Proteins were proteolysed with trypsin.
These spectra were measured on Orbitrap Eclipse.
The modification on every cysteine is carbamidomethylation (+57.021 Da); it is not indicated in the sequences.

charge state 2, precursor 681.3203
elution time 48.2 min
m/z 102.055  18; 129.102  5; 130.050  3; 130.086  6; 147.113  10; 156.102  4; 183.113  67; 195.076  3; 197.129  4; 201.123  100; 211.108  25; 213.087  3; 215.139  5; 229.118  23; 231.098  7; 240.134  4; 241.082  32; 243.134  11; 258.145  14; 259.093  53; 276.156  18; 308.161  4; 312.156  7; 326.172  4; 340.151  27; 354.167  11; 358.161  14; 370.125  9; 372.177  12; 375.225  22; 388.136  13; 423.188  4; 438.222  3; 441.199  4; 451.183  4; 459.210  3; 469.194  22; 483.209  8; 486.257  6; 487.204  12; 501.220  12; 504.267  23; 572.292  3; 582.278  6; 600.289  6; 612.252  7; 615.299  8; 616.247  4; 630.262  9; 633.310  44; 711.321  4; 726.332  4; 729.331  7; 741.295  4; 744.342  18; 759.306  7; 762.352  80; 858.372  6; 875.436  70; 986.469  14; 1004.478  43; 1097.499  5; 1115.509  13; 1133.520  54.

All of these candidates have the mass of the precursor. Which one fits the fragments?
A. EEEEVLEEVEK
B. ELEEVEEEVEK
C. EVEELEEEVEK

Answer C: EVEELEEEVEK.

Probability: 99%
Annotation: 201.12 = a2; 762.35 = y6; 875.44 = y7; 1133.52 = y9; 259.09 = internal-EE; 633.31 = y5; 1004.48 = y8; 241.08 = internal-EE-H2O; 340.15 = b3-H2O; 211.11 = b2-H2O; 504.27 = y4; 229.12 = b2; 469.19 = b4-H2O; 375.23 = y3; 276.16 = y2; 744.34 = y6-H2O; 102.06 = a1; 986.47 = y8-H2O; 358.16 = b3; 258.15 = y2-H2O; 1115.51 = y9-H2O; 388.14 = internal-EEE; 487.20 = b4; 372.18 = internal-EEL; 501.22 = internal-EELE; 354.17 = internal-EEL-H2O; 243.13 = internal-EL; 147.11 = y1; 370.13 = internal-EEE-H2O; 615.30 = y5-H2O; 231.10 = internal-EE-CO; 729.33 = b6; 486.26 = y4-H2O; 582.28 = b5-H2O; 858.37 = b7; 130.09 = y1-NH3; 600.29 = b5; 129.10 = y1-H2O; 215.14 = internal-EL-CO; 711.32 = b6-H2O; 438.22 = y7 2+; 459.21 = a4; 572.29 = a5